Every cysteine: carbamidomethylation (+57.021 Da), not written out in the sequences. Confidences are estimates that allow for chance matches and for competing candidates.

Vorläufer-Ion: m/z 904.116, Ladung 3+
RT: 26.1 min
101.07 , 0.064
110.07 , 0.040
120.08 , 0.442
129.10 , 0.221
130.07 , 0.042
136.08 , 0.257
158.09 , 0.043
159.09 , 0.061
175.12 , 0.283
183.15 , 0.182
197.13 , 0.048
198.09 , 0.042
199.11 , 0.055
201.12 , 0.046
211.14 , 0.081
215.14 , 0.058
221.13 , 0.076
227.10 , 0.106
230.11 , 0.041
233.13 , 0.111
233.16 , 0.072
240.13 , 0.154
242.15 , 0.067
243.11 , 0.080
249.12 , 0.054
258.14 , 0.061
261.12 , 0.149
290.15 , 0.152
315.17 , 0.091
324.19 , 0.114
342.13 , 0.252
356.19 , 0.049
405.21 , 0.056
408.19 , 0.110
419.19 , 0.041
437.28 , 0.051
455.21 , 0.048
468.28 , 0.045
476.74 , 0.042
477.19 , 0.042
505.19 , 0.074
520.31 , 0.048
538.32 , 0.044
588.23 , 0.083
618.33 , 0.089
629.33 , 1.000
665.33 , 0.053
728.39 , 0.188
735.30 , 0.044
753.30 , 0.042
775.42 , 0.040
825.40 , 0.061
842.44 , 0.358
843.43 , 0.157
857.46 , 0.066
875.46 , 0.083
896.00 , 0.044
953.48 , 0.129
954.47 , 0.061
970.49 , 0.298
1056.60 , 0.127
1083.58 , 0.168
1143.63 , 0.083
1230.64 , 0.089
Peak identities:
- immonium Q, 101.07
- immonium F, 120.08
- immonium Y, 136.08
- y1-NH3, 158.09
- y1, 175.12
- internal-PI-CO, 183.15
- internal-VP, 197.13
- internal-PE-CO, 199.11
- internal-PI, 211.14
- internal-TF-CO, 221.13
- internal-PE, 227.10
- internal-PY-CO, 233.13
- b2-H2O, 240.13
- internal-IQ, 242.15
- internal-QN, 243.11
- internal-TF, 249.12
- b2, 258.14
- internal-PY, 261.12
- y2, 290.15
- y5++, 315.17
- internal-PED, 342.13
- internal-IQN, 356.19
- internal-PYF, 408.19
- y3, 419.19
- internal-IPED, 455.21
- y8-H2O++, 476.74
- internal-PEDY, 505.19
- internal-PYFPI, 618.33
- y5, 629.33
- b5, 665.33
- y6, 728.39
- y7-NH3, 825.40
- y7, 842.44
- b7-H2O, 857.46
- b7, 875.46
- y8, 970.49
- y9, 1083.58
- y10, 1230.64
Candidates:
#1 EKPYFPIPEDYTFIQNVPLEDR - 99%
Modifications: none
Calculated mass: 2709.3326 Da
Intensity explained: 75%
Bond coverage: 12 of 21

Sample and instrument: Biological source: Pteropus alecto. The sample: strain: PaKi (bat kidney cell line); material: cell lysate immunoprecipitate; treatment: Sindbis virus (SINV-GFP) infection; dose: MOI 0.5; time: 24 h post infection; extract: IgG control pull-down. The proteins had been digested by trypsin. The mass spectrometer used was Q Exactive HF, with HCD as the fragmentation method.